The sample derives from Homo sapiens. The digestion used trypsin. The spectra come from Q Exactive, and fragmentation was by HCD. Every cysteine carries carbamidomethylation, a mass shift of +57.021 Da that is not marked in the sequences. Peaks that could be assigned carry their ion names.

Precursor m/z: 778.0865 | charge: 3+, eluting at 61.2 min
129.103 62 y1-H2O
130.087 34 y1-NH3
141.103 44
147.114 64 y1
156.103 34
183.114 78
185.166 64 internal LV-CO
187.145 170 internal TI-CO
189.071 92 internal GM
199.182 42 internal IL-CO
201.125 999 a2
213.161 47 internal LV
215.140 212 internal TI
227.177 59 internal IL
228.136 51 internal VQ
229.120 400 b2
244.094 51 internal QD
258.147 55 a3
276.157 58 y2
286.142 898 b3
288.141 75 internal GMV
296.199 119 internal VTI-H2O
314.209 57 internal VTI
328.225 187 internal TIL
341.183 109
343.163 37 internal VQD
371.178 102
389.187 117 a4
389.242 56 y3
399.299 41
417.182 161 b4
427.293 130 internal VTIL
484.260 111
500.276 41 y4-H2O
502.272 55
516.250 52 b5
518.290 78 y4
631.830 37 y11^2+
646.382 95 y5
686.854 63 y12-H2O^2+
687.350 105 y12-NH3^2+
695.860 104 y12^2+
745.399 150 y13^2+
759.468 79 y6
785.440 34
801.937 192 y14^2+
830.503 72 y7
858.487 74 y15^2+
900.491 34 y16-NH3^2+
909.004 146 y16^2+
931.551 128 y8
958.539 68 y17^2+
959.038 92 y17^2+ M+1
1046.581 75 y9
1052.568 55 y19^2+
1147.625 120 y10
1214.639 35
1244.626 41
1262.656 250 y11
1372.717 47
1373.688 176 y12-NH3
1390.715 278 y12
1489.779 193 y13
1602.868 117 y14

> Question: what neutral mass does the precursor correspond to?
Computed: 2331.238 Da. Method: (m/z − 1.00728) × 3.

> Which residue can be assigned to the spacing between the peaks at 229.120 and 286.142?
Subtraction gives 57.022, which matches the residue mass of glycine (G) (57.021).

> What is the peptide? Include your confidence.
DLGMVTILVQDTDTALKELEK, 0.99

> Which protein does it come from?
Bifunctional epoxide hydrolase 2 (EPHX2, P34913), residues 195 to 215.

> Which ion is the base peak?
You are looking at a2 at m/z 201.125, which corresponds to the first 2 residues (DL), charge 1+, minus CO.

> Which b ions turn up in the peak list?
b2, b3, b4 and b5.